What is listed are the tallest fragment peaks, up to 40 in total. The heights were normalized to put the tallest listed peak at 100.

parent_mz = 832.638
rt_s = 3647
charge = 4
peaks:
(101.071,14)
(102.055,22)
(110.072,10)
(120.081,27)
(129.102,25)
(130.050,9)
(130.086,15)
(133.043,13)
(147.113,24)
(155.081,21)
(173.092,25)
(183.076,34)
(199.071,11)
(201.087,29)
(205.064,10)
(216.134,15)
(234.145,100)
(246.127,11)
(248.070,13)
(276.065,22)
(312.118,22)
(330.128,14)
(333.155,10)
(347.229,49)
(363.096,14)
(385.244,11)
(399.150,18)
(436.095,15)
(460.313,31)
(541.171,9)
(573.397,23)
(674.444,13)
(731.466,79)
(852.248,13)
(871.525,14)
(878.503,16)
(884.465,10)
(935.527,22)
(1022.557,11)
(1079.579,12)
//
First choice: EAESC[Carbamidomethyl]DC[Carbamidomethyl]LQGFQLTHSLGGGTGSGM[Oxidation]GTLLLSK - 0.45 or EAESC[Carbamidomethyl]DC[Carbamidomethyl]LQGFQLTHSLGGGTGSGM[Oxidation]GTLLISK - 0.45
Precursor neutral mass: 3326.523 Da
Identified fragments under the best match: y1 at 147.113 | y2 at 234.145 | y3 at 347.229 | y4 at 460.313 | y5 at 573.397 | y6 at 674.444 | y7 at 731.466 | y8 at 878.503 | y9 at 935.527 | y10 at 1022.557 | y11 at 1079.579 | b2 at 201.087 | b3 at 330.128 | b7 at 852.248 | y1-H2O at 129.102 | y1-NH3 at 130.086 | y2-H2O at 216.134 | y9-CH4SO at 871.525 | b2-H2O at 183.076 | b3-H2O at 312.118 | b4-H2O at 399.150 | a1 at 102.055 | a2 at 173.092 | int(GM[Oxidation]) at 205.064 | int(SC[Carbamidomethyl]) at 248.070 | int(C[Carbamidomethyl]D) at 276.065 | int(QGF) at 333.155 | int(SC[Carbamidomethyl]D) at 363.096 | int(GTLL) at 385.244 | int(C[Carbamidomethyl]DC[Carbamidomethyl]) at 436.095 | imm(Q) at 101.071 | imm(H) at 110.072 | imm(F) at 120.081 | imm(C(cam)) at 133.043

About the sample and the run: Species: Homo sapiens. Experimental condition: strain: HEK293; material: cells; extract: total proteome; method: SILAC labelling; fraction: 03. The digestion used trypsin. Which fragmentation method? HCD.